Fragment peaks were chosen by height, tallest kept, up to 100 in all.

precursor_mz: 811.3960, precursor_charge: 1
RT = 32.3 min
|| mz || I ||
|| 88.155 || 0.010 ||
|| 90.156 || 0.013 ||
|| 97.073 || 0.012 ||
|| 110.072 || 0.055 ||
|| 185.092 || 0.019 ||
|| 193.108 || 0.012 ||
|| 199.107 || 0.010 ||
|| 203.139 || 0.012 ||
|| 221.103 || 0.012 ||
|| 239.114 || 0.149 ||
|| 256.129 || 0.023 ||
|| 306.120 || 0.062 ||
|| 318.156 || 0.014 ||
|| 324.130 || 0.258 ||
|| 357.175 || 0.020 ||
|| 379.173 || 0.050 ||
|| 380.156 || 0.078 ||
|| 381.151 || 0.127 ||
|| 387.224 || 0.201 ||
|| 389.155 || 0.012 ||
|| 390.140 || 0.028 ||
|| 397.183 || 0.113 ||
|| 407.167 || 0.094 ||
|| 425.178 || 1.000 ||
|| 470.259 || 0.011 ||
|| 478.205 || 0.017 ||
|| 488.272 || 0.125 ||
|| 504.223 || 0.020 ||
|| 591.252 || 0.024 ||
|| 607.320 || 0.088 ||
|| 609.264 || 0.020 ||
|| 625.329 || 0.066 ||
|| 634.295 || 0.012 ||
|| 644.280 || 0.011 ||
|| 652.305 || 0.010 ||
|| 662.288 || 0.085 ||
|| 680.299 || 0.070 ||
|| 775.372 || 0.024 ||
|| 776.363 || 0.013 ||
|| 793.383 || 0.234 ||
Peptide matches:
- GEHTPSAL, very strong
PTMs: none; Error: +1.9 ppm; Bond coverage: 5 of 7; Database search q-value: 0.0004; Species: Homo sapiens; Observed mass: 810.389 Da; Residues whose order the peaks leave open: G1-E2, P5-S6
What each peak is:
| m/z | ion |
|---|---|
| 110.072 | imm H |
| 185.092 | internal PS |
| 199.107 | internal TP |
| 203.139 | y2 |
| 221.103 | internal HT-18 |
| 239.114 | internal HT |
| 256.129 | internal PSA |
| 324.130 | b3 |
| 357.175 | internal TPSA |
| 387.224 | y4 |
| 397.183 | a4 |
| 407.167 | b4-18 |
| 425.178 | b4 |
| 470.259 | y5-18 |
| 488.272 | y5 |
| 504.223 | b5-18 |
| 591.252 | b6-18 |
| 607.320 | y6-18 |
| 609.264 | b6 |
| 625.329 | y6 |
| 652.305 | a7 |
| 662.288 | b7-18 |
| 680.299 | b7 |
| 793.383 | p-18 |

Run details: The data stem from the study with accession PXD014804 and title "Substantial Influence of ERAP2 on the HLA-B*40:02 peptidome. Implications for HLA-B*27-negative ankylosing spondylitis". Taxon: Homo sapiens. Sample details: strain: HMy2.C1R transfected with HLA-B*40:02; material: B lymphoblastoid cells; extract: HLA class I-bound peptides (W6/32 immunoaffinity, acid elution). No protease digestion was performed before the peptides were measured. For these measurements the instrument was Q Exactive and fragmentation was done by HCD.